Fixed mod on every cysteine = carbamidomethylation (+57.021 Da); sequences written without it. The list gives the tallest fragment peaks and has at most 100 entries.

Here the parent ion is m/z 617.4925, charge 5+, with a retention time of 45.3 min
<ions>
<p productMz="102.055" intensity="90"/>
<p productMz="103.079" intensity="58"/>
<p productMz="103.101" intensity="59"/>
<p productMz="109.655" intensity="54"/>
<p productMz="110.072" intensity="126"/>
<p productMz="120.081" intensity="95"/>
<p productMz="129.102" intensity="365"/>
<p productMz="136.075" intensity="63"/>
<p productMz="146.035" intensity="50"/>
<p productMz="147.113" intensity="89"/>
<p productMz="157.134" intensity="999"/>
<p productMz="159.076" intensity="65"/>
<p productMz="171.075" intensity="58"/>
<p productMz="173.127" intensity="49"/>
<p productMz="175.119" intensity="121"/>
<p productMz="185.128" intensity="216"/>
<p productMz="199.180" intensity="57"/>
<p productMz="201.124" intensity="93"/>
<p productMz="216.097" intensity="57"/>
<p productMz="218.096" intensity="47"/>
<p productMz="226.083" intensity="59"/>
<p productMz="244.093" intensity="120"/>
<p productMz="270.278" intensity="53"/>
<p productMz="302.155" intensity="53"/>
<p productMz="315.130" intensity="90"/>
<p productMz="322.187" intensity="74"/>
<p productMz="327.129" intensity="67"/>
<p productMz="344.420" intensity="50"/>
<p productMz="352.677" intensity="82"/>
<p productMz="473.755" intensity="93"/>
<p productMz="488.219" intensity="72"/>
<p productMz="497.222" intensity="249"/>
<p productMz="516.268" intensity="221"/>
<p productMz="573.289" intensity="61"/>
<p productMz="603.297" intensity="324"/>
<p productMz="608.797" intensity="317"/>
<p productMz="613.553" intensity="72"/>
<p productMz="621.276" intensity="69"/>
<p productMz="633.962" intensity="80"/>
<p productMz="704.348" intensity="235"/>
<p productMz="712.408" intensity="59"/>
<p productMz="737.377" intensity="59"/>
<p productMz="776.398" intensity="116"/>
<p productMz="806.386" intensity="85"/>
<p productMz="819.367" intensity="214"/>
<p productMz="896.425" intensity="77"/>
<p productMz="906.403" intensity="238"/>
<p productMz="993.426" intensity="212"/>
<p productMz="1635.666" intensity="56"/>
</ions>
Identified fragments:
175.119 → y_1 +R
322.187 → y_2 +F
516.268 → y_4 +GH
603.297 → y_5 +S
302.155 → y_5²⁺
704.348 → y_6 +T
352.677 → y_6²⁺
819.367 → y_7 +D
906.403 → y_8 +S
993.426 → y_9 +S
497.222 → y_9²⁺
185.128 → b_2 +AI
896.425 → b_15²⁺
488.219 → y_9-H2O²⁺
157.134 → a_2
173.127 → SL-CO internal
201.124 → SL internal
216.097 → NE-CO internal
226.083 → NE-H2O internal
244.093 → NE internal
315.130 → NEA internal
102.055 → immonium E
110.072 → immonium H
120.081 → immonium F
136.075 → immonium Y
Candidate sequences:
* AINEAYKEDYHKSLEDALSSDTSGHFR	90%
Precursor error: -0.2 ppm; Backbone bonds with an ion: 10 of 26; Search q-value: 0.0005; Protein's organism: Homo sapiens; Observed mass: 3082.426 Da; Order taken from the database: A1-I2, N3-E15, D16-L18, G24-H25

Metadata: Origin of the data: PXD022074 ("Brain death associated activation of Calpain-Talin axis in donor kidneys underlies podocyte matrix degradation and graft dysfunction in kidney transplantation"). Biological source: Homo sapiens. Sample conditions: run type: fraction series; material: kidney cortex biopsy, pooled; fraction: gel slice 10. The peptides come from proteins digested with trypsin. Recorded on Q Exactive HF.